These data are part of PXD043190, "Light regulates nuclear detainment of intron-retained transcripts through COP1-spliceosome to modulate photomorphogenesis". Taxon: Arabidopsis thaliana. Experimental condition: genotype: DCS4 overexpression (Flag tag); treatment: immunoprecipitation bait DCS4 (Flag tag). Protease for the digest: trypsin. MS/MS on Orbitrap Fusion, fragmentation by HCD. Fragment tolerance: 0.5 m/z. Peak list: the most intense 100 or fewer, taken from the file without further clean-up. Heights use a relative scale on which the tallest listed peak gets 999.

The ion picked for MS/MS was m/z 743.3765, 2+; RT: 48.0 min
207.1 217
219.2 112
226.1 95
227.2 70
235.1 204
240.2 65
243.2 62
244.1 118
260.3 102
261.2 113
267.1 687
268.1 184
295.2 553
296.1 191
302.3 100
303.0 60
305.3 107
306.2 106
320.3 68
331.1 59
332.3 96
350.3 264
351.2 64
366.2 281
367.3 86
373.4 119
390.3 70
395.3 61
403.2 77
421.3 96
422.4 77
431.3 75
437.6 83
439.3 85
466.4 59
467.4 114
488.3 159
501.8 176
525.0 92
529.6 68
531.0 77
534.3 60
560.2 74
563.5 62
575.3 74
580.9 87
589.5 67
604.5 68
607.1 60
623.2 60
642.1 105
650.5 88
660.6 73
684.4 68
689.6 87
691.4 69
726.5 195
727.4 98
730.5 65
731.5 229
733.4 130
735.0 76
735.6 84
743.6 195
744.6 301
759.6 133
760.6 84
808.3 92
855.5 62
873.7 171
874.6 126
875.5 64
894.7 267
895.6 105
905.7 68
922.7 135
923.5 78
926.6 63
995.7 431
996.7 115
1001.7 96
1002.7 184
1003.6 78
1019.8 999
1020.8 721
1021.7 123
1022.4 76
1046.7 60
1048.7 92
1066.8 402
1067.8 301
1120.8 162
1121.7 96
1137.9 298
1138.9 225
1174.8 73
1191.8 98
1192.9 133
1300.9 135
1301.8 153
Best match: FFATPPVHGSLANQ (very high, 98%)
Chemical formula: C69H100N18O19 | Explained intensity: 36% | Backbone bonds with an ion: 8 of 13 | Protein match: Sorbitol dehydrogenase (SDH, Q9FJ95) | Position in protein: 128-141 | Neutral mass: 1484.738 Da
Peak identities:
y10: 1019.8
y10 isotope: 1020.8
a2: 267.1
b2: 295.2
b3: 366.2
y7: 726.5
y10-NH3: 1002.7
y11: 1120.8
y9: 922.7
b4: 467.4
y2: 261.2
y7 isotope: 727.4
y12: 1191.8
y3: 332.3
y10-H2O: 1001.7
y11 isotope: 1121.7
b3 isotope: 367.3
a4: 439.3
y10-NH3 isotope: 1003.6
y9 isotope: 923.5
y12-NH3: 1174.8
y9-NH3: 905.7
y6: 589.5
a9: 926.6
y2-H2O: 243.2